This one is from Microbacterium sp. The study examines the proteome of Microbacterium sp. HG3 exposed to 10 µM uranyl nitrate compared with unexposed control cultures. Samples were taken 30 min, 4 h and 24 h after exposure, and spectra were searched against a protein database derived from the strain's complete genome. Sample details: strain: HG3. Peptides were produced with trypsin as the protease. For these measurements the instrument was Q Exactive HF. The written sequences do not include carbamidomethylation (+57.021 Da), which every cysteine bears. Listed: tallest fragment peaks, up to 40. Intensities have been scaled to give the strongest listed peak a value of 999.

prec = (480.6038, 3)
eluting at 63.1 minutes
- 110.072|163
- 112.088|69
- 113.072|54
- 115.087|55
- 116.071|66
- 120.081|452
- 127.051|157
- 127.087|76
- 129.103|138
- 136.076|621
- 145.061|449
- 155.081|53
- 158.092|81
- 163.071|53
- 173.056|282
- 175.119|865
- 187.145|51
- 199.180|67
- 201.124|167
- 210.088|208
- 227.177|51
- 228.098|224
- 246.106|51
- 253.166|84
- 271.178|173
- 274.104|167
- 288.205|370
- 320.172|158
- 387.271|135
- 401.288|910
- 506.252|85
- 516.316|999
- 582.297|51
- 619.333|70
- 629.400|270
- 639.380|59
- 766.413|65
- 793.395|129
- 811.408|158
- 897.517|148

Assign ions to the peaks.
175.12 -> y1, 288.21 -> y2, 401.29 -> y3, 516.32 -> y4, 629.40 -> y5, 897.52 -> y8, 173.06 -> b2, 274.10 -> b3, 811.41 -> b8, 158.09 -> y1-NH3, 271.18 -> y2-NH3, 582.30 -> b6-H2O, 793.40 -> b8-H2O, 145.06 -> a2, 246.11 -> a3, 127.09 -> int GP-CO, 155.08 -> int GP, 199.18 -> int LL-CO, 227.18 -> int LL, 112.09 -> immonium R-NH3

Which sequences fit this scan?
DGTLRGPNLDLLR (confidence 85%) / DGTLRGPNIDLLR (confidence 10%)

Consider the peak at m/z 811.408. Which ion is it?
That peak, m/z 811.408, is b8: the first 8 residues (DGTLRGPN), charge 1+.

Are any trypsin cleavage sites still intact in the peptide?
1 (after R5).

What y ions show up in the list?
y1, y2, y3, y4, y5 and y8.